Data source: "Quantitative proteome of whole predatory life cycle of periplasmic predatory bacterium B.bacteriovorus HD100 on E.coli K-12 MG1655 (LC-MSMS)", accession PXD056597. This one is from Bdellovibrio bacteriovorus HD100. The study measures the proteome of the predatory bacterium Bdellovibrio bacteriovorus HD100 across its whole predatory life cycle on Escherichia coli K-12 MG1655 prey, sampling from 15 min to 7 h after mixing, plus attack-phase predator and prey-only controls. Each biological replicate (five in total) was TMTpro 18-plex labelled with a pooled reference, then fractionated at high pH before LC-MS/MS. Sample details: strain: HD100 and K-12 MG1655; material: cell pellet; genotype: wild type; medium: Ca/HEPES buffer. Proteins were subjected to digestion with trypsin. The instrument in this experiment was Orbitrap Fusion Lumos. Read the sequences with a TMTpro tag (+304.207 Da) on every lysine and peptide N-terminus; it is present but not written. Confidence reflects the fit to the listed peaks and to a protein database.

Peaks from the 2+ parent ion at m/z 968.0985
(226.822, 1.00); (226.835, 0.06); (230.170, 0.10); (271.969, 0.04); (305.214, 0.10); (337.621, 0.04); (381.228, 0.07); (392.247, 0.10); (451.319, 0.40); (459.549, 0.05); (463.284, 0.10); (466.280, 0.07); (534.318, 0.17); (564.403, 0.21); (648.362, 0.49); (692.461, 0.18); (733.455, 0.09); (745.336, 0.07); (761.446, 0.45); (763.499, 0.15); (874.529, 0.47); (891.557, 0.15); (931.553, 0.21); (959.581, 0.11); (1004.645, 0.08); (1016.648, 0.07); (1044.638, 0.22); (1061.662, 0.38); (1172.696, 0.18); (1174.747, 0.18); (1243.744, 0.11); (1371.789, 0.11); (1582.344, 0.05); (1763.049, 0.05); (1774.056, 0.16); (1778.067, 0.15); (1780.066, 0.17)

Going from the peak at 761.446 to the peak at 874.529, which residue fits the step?
The gap comes to 113.083. The residue that fits is leucine or isoleucine (L/I), residue mass 113.084.

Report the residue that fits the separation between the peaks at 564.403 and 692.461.
Gap 128.058: glutamine (Q), residue mass 128.059.

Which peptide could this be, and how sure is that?
SAANILGLQAQIK (prob. 0.99)

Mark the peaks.
648.36 b4
874.53 b6
761.45 b5
451.32 y1
1061.66 y7
1044.64 b8
564.40 y2
931.55 b7
692.46 y3
1172.70 b9
1174.75 y8
534.32 b3
891.56 y5
763.50 y4
1371.79 b11
959.58 p-NH3²⁺
305.21 cleaved tag
463.28 b2
392.25 b1
733.46 a5
1004.65 y6
1016.65 a8

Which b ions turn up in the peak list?
b1, b2, b3, b4, b5, b6, b7, b8, b9 and b11.

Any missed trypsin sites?
There are none.

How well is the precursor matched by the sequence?
m/z (calc) = 968.0978; error = +0.8 ppm.